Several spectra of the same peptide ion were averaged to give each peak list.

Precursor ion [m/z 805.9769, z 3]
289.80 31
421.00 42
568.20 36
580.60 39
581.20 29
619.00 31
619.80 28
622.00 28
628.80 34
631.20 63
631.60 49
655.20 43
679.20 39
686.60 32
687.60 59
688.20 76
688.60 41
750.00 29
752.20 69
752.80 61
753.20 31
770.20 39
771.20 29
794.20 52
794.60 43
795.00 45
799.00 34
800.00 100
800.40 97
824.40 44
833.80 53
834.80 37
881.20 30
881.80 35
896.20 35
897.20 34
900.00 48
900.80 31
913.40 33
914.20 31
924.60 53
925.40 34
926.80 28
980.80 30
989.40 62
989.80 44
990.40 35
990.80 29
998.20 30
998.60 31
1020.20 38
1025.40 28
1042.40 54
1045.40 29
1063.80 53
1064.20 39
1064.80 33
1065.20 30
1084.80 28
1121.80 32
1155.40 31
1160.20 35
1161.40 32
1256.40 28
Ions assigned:
  421.00 y3
  568.20 y4
  655.20 y5
  770.20 y6
  1045.40 y8
  1160.20 y9
  581.20 y9++
  631.20 y10++
  688.20 y11++
  752.20 y12++
  833.80 y13++
  1020.20 y17++
  750.00 b7
  913.40 b8
  1042.40 b9
  1155.40 b10
  1256.40 b11
  628.80 b11++
  686.60 b12++
  881.20 b15++
  998.60 b17++
  1063.80 b18++
  1121.80 b19++
  622.00 y10-H2O++
  1084.80 y18-H2O++
  1025.40 b9-NH3
  800.00 precursor-H2O+++
Possible identities:
#1 DNFGGQMYELTDDC[+57.0215]DSFMDR (confidence 0.99)
Modifications: carbamidomethylation on C14; Formula: C99H142N26O39S3; Calculated mass: 2414.9090 Da; Residues the ladder does not order: D1-F3, G4-M7, D13-C14

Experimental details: Sampled organism(s): Danio rerio. Acquired with CID fragmentation. MS2 resolution: low (0.5 m/z tolerance).